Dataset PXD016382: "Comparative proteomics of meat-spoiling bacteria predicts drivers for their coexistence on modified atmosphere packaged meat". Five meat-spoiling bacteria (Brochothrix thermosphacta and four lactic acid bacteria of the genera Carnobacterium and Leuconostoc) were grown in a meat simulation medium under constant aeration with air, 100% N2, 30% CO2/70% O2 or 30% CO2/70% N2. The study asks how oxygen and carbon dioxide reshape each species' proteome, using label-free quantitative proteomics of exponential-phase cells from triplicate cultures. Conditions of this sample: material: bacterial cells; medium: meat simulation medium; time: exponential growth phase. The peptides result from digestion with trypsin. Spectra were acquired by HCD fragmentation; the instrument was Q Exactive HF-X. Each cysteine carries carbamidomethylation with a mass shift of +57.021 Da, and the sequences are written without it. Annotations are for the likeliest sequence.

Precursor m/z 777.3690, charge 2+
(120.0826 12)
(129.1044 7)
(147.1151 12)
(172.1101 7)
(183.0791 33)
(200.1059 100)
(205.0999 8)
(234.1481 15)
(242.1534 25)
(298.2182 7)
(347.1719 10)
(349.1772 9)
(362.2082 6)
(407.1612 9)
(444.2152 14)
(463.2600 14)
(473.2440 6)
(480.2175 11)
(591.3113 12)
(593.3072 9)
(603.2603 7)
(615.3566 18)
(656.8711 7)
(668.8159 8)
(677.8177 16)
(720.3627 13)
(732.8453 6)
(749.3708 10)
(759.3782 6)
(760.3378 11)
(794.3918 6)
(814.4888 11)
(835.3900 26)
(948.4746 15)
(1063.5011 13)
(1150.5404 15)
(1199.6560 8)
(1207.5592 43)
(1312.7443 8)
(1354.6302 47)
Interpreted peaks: 147.1151 (y1), 234.1481 (y2), 362.2082 (y3), 463.2600 (y4), 591.3113 (y5), 720.3627 (y6), 835.3900 (y7), 948.4746 (y8), 1063.5011 (y9), 1150.5404 (y10), 1207.5592 (y11), 1354.6302 (y12), 677.8177 (y12 2+), 200.1059 (b2), 347.1719 (b3), 129.1044 (y1-H2O), 668.8159 (y12-H2O 2+), 732.8453 (y13-H2O 2+), 183.0791 (b2-NH3), 172.1101 (a2), 205.0999 (int. FG), 407.1612 (int. FGSD), 120.0826 (Imm-F)
Top hit: AQFGSDLDEQTQSK, probability 0.99
Modified residues: none
Molecular formula: C64H100N18O27
Calculated monoisotopic mass: 1552.7005 Da
Share of listed intensity explained: 72%
Cleavages seen: 12 of 13
Organism: Brochothrix thermosphacta
Observed mass: 1552.723 Da
Order not shown by the fragments: A1-Q2